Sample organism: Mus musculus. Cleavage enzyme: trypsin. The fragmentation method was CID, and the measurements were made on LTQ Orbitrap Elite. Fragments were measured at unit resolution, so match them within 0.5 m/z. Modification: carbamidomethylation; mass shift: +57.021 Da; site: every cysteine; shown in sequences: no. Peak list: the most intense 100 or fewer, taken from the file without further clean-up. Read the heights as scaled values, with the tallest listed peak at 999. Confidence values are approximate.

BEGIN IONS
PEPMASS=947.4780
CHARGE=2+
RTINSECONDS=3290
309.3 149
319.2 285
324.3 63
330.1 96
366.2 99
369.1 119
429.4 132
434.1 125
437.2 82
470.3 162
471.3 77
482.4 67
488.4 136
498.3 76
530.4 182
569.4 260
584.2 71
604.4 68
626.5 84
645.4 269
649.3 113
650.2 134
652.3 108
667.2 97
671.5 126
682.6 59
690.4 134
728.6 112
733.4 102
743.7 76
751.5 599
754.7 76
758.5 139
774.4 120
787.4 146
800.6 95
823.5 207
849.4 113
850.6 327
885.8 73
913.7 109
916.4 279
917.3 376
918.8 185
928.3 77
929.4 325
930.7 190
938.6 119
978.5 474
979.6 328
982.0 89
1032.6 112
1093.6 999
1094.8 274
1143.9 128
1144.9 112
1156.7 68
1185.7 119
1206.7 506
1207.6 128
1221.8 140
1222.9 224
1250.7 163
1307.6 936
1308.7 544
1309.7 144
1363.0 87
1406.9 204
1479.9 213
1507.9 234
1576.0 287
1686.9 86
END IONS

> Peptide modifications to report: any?
Nope.

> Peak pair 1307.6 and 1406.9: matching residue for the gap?
The difference is 99.3, which corresponds to valine (V), residue mass 99.1.

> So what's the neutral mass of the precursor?
1892.941 Da. Working: subtract the proton mass 1.00728 from the m/z, then multiply by 2.

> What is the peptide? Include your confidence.
- GTEVTVTIDKVTSEDSGR, 99%

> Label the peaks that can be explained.
319.2  y3+
434.1  y4+
650.2  y6+
751.5  y7+
850.6  y8+
978.5  y9+
1093.6  y10+
1206.7  y11+
1307.6  y12+
1406.9  y13+
1507.9  y14+
754.7  y14++
488.4  b5+
916.4  b9+
1143.9  b11+
1576.0  b15+
733.4  y7-H2O+
470.3  b5-H2O+
569.4  b6-H2O+
938.6  parent-H2O++
979.6  y9+ isotope
1144.9  b11+ isotope
1207.6  y11+ isotope
1308.7  y12+ isotope

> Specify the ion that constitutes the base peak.
m/z 1093.6 is identified as y10+, representing the last 10 residues (DKVTSEDSGR), charge 1+.